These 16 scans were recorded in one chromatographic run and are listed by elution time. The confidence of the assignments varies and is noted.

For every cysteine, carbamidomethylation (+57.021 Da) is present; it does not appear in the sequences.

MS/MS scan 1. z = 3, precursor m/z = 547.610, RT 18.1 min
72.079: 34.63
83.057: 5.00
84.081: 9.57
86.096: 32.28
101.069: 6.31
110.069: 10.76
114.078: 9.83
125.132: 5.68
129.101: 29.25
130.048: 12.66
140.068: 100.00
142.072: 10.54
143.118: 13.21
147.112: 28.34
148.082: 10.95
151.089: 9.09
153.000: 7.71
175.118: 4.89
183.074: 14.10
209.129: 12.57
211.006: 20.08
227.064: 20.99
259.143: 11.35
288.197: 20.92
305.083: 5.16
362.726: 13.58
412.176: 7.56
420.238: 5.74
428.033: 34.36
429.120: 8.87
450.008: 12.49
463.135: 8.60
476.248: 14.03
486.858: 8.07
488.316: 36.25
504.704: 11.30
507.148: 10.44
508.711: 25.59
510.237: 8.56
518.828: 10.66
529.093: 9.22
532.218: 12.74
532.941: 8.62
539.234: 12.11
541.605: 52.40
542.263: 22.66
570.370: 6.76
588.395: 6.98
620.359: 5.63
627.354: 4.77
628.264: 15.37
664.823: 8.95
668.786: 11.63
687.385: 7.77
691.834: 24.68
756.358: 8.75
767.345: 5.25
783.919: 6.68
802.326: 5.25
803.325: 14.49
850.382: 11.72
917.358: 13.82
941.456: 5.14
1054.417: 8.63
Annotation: y1 175.118; y4 488.316; y6^2+ 362.726; y7^2+ 420.238; b7 802.326; b8 917.358; b9 1054.417; y8-NH3^2+ 476.248; b12-NH3^2+ 668.786; prec-H2O^3+ 541.605; imm. V 72.079; imm. L/I 86.096; imm. H 110.069
Likeliest peptide: EESRGNEDHVTVIR
Estimated confidence: 90%

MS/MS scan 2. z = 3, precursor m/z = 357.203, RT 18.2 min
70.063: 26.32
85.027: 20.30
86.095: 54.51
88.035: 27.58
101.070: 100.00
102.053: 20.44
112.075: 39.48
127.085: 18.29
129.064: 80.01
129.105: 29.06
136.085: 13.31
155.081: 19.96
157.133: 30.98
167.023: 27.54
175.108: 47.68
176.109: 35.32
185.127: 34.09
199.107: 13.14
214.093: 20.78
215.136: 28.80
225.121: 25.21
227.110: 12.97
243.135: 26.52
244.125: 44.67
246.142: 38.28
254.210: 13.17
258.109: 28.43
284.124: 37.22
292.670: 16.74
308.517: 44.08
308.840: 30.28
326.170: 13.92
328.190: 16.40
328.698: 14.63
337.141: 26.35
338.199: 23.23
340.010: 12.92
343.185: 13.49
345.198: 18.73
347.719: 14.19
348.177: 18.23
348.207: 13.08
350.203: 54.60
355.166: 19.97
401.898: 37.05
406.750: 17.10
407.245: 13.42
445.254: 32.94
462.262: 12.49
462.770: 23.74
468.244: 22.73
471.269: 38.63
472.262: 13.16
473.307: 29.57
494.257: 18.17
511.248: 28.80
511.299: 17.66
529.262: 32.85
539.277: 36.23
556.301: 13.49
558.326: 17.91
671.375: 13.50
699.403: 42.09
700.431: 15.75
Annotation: y4 473.307; y6 699.403; y6^2+ 350.203; y7^2+ 406.750; y8^2+ 471.269; b2 129.064; b3 258.109; b5 468.244; y5-H2O^2+ 292.670; y8-H2O^2+ 462.262; a2 101.070; imm. L/I 86.095
Likeliest peptide: GAEIPEPTKK
Estimated confidence: 95%

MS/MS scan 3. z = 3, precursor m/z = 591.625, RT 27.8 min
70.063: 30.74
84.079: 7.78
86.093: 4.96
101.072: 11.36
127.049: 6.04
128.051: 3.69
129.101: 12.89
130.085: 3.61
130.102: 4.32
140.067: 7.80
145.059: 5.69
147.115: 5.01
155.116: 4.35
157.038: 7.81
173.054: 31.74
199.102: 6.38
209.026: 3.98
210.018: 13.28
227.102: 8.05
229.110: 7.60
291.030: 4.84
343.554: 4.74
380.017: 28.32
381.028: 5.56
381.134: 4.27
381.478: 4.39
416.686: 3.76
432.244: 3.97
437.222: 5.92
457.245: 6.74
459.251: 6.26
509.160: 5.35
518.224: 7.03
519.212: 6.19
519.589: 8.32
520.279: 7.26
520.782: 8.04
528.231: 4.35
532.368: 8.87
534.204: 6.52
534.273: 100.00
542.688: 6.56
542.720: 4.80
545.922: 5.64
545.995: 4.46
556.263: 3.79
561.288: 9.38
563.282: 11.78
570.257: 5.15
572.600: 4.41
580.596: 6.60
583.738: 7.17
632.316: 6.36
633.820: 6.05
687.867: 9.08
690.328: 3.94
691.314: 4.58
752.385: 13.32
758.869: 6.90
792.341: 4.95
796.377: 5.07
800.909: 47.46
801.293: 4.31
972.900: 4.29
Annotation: y1 147.115; y5 561.288; y6 690.328; y8^2+ 459.251; y12^2+ 687.867; y13^2+ 752.385; y14^2+ 800.909; y14^3+ 534.273; b2 173.054; y1-NH3 130.085; b4-H2O 381.134; a2 145.059; PEIDT internal 556.263; imm. P 70.063; imm. Q 101.072
Likeliest peptide: GDPEIDTQKVEPETSK
Estimated confidence: 90%

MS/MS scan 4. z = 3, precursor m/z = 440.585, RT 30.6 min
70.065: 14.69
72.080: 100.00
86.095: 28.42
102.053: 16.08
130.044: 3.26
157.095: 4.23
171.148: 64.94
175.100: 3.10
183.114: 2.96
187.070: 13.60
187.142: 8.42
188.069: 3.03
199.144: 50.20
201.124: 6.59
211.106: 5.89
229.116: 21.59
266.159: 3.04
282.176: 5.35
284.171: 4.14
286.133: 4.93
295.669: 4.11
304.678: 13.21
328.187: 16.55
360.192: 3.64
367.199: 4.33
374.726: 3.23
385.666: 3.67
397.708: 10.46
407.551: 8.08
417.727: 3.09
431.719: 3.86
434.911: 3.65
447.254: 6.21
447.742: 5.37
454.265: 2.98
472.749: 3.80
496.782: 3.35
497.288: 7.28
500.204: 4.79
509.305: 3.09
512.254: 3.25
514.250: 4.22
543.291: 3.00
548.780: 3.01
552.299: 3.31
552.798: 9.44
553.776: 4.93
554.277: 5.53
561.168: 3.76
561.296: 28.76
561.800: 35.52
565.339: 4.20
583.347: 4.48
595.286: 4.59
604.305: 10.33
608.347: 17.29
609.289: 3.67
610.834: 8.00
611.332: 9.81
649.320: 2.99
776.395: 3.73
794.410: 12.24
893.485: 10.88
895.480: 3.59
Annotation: y2 284.171; y6 608.347; y6^2+ 304.678; y8 794.410; y8^2+ 397.708; y9 893.485; y9^2+ 447.254; y10^2+ 496.782; y11^2+ 561.296; y12^2+ 610.834; b2 199.144; b3 328.187; b6 583.347; y2-H2O 266.159; y7-H2O^2+ 360.192; y8-H2O 776.395; y11-H2O^2+ 552.299; y11-NH3^2+ 552.798; b6-H2O 565.339; a2 171.148; prec-NH3^3+ 434.911; VG internal 157.095; GE internal 187.070; VE-CO internal 201.124; VE-H2O internal 211.106; VE internal 229.116; imm. P 70.065; imm. V 72.080; y11^2+ M+1 561.800; y12^2+ M+1 611.332
Likeliest peptide: VVEVVGEPAGVHK
Estimated confidence: 99%

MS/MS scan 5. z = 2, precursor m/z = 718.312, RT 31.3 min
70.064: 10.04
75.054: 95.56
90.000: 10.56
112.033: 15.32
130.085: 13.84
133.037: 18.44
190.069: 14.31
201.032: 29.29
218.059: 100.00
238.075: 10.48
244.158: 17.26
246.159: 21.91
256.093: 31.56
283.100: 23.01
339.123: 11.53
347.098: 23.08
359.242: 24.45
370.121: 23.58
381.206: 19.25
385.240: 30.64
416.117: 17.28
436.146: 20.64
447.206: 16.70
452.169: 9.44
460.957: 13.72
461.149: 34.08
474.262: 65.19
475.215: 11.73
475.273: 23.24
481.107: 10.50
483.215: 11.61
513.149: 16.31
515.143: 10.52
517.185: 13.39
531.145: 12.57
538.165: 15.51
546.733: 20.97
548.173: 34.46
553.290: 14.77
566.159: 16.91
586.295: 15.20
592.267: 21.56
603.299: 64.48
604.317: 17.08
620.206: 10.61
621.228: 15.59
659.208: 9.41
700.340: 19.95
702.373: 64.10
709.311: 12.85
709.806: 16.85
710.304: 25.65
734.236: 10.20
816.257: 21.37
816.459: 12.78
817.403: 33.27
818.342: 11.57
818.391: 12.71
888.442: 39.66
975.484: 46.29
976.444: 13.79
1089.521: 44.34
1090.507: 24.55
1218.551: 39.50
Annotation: y2 246.159; y3 359.242; y4 474.262; y5 603.299; y6 702.373; y7 817.403; y8 888.442; y9 975.484; y10 1089.521; y11 1218.551; b2 218.059; b3 347.098; b4 461.149; b5 548.173; b7 734.236; y5-NH3 586.295; b5-NH3 531.145; prec-H2O^2+ 709.311; prec-NH3^2+ 709.806; prec-NH3^2+ M+1 710.304
Likeliest peptide: GCENSADVEDLAR
Estimated confidence: 99%

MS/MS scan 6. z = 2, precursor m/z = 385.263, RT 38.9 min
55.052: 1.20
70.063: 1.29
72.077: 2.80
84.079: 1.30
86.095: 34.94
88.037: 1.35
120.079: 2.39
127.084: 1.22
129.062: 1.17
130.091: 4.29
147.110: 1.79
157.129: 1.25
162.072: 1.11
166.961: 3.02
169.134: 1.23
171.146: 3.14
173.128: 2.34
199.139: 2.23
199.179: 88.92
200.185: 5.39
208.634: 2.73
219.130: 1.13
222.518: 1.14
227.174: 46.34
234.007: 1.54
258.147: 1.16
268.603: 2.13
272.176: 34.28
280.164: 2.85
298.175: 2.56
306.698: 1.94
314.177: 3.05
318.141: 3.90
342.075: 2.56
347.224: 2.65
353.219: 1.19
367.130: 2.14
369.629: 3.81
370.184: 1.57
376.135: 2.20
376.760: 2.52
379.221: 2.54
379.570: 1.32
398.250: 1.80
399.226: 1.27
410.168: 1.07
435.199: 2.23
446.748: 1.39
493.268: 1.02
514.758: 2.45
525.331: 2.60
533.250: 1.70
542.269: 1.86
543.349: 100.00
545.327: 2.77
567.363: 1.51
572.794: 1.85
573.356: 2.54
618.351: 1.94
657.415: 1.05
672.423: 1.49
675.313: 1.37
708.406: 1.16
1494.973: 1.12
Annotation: none made
Likeliest peptide: none found

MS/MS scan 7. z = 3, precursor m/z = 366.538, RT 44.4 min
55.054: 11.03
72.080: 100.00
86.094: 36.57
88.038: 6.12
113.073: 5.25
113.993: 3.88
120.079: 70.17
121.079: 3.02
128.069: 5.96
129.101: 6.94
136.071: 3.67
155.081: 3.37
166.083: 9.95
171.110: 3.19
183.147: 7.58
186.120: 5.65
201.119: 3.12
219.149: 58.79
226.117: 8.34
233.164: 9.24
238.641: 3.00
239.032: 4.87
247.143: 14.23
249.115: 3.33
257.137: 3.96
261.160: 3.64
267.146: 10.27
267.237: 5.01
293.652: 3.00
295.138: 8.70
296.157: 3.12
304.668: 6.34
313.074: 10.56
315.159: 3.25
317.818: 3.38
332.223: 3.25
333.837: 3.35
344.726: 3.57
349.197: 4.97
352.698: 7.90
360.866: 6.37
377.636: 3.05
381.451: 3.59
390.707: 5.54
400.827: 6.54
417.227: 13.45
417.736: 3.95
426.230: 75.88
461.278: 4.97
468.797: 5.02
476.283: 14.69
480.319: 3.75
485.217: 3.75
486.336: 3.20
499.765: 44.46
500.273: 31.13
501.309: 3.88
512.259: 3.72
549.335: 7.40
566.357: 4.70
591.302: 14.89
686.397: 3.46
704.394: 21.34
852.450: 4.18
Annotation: y3 332.223; y5 476.283; y5^2+ 238.641; y6 591.302; y6^2+ 296.157; y7 704.394; y7^2+ 352.698; y8^2+ 426.230; y9^2+ 499.765; b2 247.143; y1-H2O 129.101; y8-H2O^2+ 417.227; a2 219.149; prec-NH3^3+ 360.866; GK internal 186.120; FL-CO internal 233.164; FL internal 261.160; imm. V 72.080; imm. L/I 86.094; imm. D 88.038; imm. F 120.079
Likeliest peptide: VFFLDGSGKK
Estimated confidence: 99%

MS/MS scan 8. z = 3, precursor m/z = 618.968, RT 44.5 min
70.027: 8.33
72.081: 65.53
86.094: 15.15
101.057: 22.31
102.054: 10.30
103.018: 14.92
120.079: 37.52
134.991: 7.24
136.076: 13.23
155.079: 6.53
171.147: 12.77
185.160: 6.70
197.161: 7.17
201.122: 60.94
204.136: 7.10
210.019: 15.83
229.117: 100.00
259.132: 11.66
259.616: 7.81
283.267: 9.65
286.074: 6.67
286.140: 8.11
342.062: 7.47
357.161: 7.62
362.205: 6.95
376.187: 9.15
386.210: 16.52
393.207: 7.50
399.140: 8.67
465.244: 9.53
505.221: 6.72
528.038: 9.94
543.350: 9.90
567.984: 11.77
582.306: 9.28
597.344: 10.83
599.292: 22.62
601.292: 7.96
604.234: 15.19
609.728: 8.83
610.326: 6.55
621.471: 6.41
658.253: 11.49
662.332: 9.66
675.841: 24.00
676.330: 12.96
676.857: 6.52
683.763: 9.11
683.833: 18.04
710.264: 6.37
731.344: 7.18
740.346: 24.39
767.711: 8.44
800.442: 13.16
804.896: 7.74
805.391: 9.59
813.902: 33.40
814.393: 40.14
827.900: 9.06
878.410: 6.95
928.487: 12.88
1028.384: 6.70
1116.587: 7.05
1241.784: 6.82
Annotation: y3 386.210; y4^2+ 259.132; y7 800.442; y9 928.487; y14^2+ 675.841; y15^2+ 740.346; y16^2+ 813.902; y17^2+ 878.410; b2 229.117; b3 376.187; b4 505.221; y15-H2O^2+ 731.344; y16-H2O^2+ 804.896; y16-NH3^2+ 805.391; a2 201.122; imm. V 72.081; imm. L/I 86.094; imm. E 102.054; imm. F 120.079
Likeliest peptide: VEFEGNGGHAGAVLMPNR
Estimated confidence: 90%

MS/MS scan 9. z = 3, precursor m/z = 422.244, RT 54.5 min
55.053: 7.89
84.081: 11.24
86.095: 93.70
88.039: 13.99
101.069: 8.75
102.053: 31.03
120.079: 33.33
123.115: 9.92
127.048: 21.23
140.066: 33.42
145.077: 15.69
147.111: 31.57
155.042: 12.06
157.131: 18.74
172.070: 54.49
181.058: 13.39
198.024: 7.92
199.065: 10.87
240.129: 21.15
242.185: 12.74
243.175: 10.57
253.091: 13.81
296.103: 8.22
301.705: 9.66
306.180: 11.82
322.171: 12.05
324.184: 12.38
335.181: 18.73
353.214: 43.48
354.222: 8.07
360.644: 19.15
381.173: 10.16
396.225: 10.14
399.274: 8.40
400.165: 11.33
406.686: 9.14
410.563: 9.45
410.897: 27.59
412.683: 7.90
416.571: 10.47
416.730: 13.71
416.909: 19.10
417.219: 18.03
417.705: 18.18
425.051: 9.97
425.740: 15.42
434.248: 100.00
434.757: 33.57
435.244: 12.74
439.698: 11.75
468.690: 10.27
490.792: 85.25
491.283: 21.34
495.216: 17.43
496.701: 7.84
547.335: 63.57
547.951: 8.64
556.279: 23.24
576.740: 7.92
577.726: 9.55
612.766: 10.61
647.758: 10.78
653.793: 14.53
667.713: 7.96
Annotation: y1 147.111; y7^2+ 434.248; y8^2+ 490.792; y9^2+ 547.335; b2 172.070; y2-H2O 242.185; y2-NH3 243.175; y7-NH3^2+ 425.740; b2-NH3 155.042; b7-H2O^2+ 381.173; prec-NH3^3+ 416.571; IDHE internal 495.216; imm. K-NH3 84.081; imm. L/I 86.095; imm. D 88.039; imm. E 102.053
Likeliest peptide: GNLIDHELLIK
Estimated confidence: 70%
Also possible: anything else, 30%

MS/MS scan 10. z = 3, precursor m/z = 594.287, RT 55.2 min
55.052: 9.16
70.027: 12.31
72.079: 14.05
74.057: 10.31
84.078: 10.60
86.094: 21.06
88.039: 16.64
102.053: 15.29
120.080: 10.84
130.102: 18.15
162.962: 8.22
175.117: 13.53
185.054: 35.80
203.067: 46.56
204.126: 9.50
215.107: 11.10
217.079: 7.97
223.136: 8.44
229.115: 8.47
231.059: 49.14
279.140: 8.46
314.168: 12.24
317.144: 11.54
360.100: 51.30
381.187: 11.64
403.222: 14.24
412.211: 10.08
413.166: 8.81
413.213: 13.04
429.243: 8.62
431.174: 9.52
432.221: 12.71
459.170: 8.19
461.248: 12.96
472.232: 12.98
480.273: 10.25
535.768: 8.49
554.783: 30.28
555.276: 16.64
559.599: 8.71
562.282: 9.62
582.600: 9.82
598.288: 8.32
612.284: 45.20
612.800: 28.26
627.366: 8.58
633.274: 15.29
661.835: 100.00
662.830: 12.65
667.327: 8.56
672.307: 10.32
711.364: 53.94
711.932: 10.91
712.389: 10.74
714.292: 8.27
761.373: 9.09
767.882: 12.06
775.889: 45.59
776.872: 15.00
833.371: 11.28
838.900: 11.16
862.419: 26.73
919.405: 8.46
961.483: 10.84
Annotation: y1 175.117; y3 403.222; y5 633.274; y5^2+ 317.144; y6 761.373; y6^2+ 381.187; y7 862.419; y8 961.483; y9^2+ 554.783; y10^2+ 612.284; y11^2+ 661.835; y12^2+ 711.364; y13^2+ 775.889; b2 231.059; b3 360.100; b4 459.170; b8 919.405; a1 88.039; a2 203.067; a4 431.174; EV internal 229.115; VVD internal 314.168; imm. V 72.079; imm. E 102.053; imm. F 120.080
Likeliest peptide: DDEVVDFVTKDDVER
Estimated confidence: 90%

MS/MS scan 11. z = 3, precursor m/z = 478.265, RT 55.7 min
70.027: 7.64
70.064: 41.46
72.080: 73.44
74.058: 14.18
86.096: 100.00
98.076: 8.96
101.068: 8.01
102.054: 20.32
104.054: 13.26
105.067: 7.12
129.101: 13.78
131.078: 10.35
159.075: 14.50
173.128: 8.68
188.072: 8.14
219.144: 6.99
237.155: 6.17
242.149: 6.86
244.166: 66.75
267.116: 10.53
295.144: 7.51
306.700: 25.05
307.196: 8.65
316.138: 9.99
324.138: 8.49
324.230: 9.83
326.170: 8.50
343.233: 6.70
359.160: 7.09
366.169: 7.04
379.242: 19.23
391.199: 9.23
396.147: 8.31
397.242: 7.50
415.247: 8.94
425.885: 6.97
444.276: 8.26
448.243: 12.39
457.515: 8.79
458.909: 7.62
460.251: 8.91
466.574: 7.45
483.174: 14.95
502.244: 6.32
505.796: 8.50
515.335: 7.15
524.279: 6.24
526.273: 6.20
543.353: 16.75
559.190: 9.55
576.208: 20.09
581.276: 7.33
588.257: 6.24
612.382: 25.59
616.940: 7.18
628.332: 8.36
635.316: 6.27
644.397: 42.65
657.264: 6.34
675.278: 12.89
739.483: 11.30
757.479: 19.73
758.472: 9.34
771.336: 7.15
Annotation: y5 515.335; y6 612.382; y6^2+ 306.700; b5 635.316; a2 267.116; imm. P 70.064; imm. V 72.080; imm. L/I 86.096; imm. E 102.054; imm. M 104.054
Likeliest peptide: YMVIQGEPGAVIR
Estimated confidence: 70%
Also possible: anything else, 30%
Probable second peptide in the scan: ASMDNGVLTVTVPK [z=3] - b2 159.075; y2 244.166; y3 343.233; y5 543.353; b6 576.208; y6 644.397; b7 675.278; y7 757.479

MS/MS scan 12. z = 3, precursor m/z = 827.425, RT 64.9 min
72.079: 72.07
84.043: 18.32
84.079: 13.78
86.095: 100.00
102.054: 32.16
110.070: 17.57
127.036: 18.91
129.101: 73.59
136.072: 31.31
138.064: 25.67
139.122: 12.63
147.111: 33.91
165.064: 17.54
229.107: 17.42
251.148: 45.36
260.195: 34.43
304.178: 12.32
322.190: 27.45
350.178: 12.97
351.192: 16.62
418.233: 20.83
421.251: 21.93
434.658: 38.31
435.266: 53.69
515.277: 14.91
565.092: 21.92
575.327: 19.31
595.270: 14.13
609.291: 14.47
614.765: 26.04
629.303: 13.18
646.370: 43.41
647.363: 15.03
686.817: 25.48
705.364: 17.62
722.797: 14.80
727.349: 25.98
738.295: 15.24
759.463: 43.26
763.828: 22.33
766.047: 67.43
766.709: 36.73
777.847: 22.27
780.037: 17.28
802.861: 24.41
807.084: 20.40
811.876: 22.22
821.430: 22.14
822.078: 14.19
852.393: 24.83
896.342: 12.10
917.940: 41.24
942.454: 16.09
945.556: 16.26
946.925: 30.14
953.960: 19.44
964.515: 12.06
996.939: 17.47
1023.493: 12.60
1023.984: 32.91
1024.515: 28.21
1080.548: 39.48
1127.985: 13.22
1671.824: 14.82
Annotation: y1 147.111; y2 260.195; y5 575.327; y6 646.370; y7 759.463; y9 945.556; y18^2+ 1023.493; y20^3+ 766.047; b3 322.190; b4 435.266; b11^2+ 629.303; b12^2+ 686.817; b14^2+ 811.876; b16^2+ 917.940; y1-H2O 129.101; y8-NH3^2+ 421.251; b3-H2O 304.178; b14-H2O^2+ 802.861; b15-H2O^2+ 852.393; imm. V 72.079; imm. E-H2O 84.043; imm. K-NH3 84.079; imm. L/I 86.095; imm. E 102.054; imm. H 110.070; imm. Y 136.072
Likeliest peptide: LAHLYETGEDKDYSVLASVELK
Estimated confidence: 90%

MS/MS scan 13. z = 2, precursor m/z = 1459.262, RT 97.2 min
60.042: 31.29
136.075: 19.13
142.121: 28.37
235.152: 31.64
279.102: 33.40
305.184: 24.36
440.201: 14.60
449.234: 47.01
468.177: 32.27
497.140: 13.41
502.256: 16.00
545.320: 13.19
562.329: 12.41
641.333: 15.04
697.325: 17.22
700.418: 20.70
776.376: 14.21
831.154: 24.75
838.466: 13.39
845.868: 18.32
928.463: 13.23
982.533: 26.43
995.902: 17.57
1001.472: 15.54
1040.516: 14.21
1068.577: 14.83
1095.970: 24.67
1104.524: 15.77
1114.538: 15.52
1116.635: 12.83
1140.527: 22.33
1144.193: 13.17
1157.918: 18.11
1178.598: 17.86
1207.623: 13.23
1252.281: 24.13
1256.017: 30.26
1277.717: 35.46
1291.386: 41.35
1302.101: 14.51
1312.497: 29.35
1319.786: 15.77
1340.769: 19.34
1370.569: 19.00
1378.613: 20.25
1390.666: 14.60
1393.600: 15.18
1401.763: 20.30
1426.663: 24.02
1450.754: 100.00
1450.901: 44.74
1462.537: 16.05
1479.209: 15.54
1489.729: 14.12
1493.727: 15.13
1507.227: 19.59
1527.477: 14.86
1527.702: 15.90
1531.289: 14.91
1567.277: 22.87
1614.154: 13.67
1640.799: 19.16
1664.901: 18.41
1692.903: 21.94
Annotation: y3 305.184; y5 449.234; y6 562.329; y8 838.466; y12 1277.717; y15 1664.901; y18^2+ 982.533; b11 1140.527; b13 1390.666; b14 1527.702; b15 1640.799; b19^2+ 1040.516; b21^2+ 1178.598; prec-NH3^2+ 1450.754; imm. Y 136.075
Likeliest peptide: YLGGDSFTLADLHHLPTIQYLLGSSAK
Estimated confidence: 90%

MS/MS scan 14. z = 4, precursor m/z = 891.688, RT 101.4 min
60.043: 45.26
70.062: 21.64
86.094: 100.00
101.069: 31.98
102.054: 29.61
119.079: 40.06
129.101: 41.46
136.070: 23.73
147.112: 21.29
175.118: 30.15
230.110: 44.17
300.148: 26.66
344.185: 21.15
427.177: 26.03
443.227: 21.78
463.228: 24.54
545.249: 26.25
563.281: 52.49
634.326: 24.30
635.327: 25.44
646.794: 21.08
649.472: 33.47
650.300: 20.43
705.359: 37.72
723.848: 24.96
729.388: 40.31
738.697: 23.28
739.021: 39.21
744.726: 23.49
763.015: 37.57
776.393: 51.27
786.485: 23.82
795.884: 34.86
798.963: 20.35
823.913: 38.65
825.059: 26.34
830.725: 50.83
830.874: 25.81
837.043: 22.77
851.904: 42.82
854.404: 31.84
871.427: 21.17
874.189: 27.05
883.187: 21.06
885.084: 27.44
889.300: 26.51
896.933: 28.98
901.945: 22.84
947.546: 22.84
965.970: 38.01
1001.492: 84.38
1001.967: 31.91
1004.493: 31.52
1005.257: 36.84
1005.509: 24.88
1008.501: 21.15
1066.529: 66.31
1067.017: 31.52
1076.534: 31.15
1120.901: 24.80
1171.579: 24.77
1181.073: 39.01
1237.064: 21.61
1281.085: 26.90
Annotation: y1 147.112; y5 563.281; y6 634.326; y7 705.359; y8 776.393; y10 1004.493; b15^2+ 851.904; b17^2+ 965.970; b18^2+ 1001.492; y1-H2O 129.101; y7-H2O^2+ 344.185; b21-H2O^2+ 1171.579; imm. P 70.062; imm. L/I 86.094; imm. E 102.054
Likeliest peptide: DLKPDPSENEDLHVLVEAETQEALDAAAGMVEK
Estimated confidence: 90%

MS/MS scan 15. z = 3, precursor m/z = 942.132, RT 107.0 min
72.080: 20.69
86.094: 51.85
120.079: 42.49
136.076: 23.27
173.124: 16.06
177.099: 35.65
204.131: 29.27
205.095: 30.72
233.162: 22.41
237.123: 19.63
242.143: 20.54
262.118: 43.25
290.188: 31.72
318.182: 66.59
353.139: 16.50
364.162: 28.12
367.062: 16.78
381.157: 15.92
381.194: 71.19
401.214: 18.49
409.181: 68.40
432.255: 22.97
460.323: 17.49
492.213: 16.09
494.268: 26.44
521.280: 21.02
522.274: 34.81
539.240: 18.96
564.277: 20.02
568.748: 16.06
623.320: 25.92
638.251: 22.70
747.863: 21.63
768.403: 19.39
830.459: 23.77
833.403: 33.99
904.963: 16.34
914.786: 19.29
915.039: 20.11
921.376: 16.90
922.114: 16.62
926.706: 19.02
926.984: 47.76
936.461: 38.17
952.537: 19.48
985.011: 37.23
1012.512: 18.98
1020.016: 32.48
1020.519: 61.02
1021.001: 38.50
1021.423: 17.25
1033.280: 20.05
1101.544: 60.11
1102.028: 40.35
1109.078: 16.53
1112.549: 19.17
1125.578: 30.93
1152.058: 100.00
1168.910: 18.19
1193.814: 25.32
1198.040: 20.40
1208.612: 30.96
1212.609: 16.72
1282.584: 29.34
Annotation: y2 204.131; y3 318.182; y9 1012.512; y10 1125.578; y17^2+ 926.984; y19^2+ 1020.016; y20^2+ 1101.544; y21^2+ 1152.058; y22^2+ 1208.612; b2 205.095; b3 262.118; b4 409.181; b5 522.274; b6 623.320; a2 177.099; a4 381.194; prec-NH3^3+ 936.461; imm. V 72.080; imm. L/I 86.094; imm. F 120.079; imm. Y 136.076; y19^2+ M+1 1020.519
Likeliest peptide: GFGFITYADPSVVDMVIEDTHVINGK
Estimated confidence: 90%

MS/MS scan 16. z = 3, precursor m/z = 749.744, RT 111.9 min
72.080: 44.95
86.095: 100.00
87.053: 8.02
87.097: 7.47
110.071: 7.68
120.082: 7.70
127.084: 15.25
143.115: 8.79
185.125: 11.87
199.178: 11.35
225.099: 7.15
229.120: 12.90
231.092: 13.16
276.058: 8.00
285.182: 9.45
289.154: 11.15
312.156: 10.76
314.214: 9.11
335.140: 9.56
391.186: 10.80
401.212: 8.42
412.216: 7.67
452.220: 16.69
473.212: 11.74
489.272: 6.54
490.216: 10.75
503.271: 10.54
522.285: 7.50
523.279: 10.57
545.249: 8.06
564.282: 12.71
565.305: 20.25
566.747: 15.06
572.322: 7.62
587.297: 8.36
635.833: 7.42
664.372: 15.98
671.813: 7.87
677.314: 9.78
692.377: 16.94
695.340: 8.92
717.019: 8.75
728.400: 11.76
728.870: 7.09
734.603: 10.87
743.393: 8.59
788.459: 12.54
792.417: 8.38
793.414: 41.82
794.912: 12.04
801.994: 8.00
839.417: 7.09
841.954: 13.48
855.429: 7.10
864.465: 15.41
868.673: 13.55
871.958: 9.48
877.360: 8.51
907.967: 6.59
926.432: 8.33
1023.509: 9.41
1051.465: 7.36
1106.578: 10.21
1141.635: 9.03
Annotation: y3 452.220; y4 565.305; y5 664.372; y6 793.414; y7 864.465; y8^2+ 489.272; y9 1106.578; b2 185.125; b11 1141.635; b8-NH3 855.429; imm. V 72.080; imm. L/I 86.095; imm. F 120.082
Likeliest peptide: LANLFNQAGIVEIAEVIYNR
Estimated confidence: 90%

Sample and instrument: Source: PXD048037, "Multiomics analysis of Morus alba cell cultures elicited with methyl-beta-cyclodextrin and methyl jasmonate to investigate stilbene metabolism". Material from Morus alba was analysed. The peptides result from digestion with trypsin. Setup: 6550 iFunnel Q-TOF LC/MS, CID.